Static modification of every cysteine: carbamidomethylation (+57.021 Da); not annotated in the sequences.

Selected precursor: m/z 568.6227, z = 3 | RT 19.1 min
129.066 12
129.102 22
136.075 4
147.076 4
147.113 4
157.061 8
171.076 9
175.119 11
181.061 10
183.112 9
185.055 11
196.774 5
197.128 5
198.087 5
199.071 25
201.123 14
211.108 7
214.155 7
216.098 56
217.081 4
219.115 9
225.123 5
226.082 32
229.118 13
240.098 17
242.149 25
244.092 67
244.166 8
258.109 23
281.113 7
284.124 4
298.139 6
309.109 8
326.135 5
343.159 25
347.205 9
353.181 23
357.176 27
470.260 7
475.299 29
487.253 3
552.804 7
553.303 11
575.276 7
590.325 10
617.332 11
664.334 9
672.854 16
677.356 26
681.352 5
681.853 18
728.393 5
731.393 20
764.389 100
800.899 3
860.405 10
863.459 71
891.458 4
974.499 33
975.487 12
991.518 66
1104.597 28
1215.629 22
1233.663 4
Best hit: NEVEQLQVSSDKTAR, 99%
Modifications: none
Elemental formula: C69H118N22O28
Precursor mass error: -1.4 ppm
Matched intensity: 69%
Backbone bonds with an ion: 11 of 14
Organism: Sordaria macrospora
Neutral mass: 1702.846 Da
Peak identities:
129.066 12 unassigned
129.102 22 unassigned
136.075 4 unassigned
147.076 4 unassigned
147.113 4 unassigned
157.061 8 unassigned
171.076 9 unassigned
175.119 11 y1
181.061 10 unassigned
183.112 9 unassigned
185.055 11 unassigned
196.774 5 unassigned
197.128 5 unassigned
198.087 5 unassigned
199.071 25 unassigned
201.123 14 internal EV-CO
211.108 7 internal EV-H2O
214.155 7 internal QL-CO
216.098 56 a2
217.081 4 unassigned
219.115 9 unassigned
225.123 5 unassigned
226.082 32 b2-H2O
229.118 13 internal EV
240.098 17 internal EQ-H2O
242.149 25 internal QL
244.092 67 b2
244.166 8 unassigned
258.109 23 internal EQ
281.113 7 unassigned
284.124 4 unassigned
298.139 6 unassigned
309.109 8 unassigned
326.135 5 b3-NH3
343.159 25 b3
347.205 9 y3
353.181 23 unassigned
357.176 27 internal VEQ
470.260 7 internal VEQL
475.299 29 y4
487.253 3 y9-H2O^2
552.804 7 y10^2
553.303 11 unassigned
575.276 7 unassigned
590.325 10 y5
617.332 11 unassigned
664.334 9 unassigned
672.854 16 unassigned
677.356 26 y6
681.352 5 y12^2
681.853 18 unassigned
728.393 5 unassigned
731.393 20 unassigned
764.389 100 y7
800.899 3 unassigned
860.405 10 unassigned
863.459 71 y8
891.458 4 unassigned
974.499 33 y9-NH3
975.487 12 unassigned
991.518 66 y9
1104.597 28 y10
1215.629 22 y11-NH3
1233.663 4 unassigned

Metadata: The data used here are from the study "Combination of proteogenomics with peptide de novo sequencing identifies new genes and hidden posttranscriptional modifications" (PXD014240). Biological source: Sordaria macrospora. Conditions of this sample: strain: R19027 (wild type); genotype: wild type; genome: PRJNA391581; material: mycelium; time: 7 days; medium: BMM liquid medium; method: trypsin digestion, pH 8. Digestion: trypsin.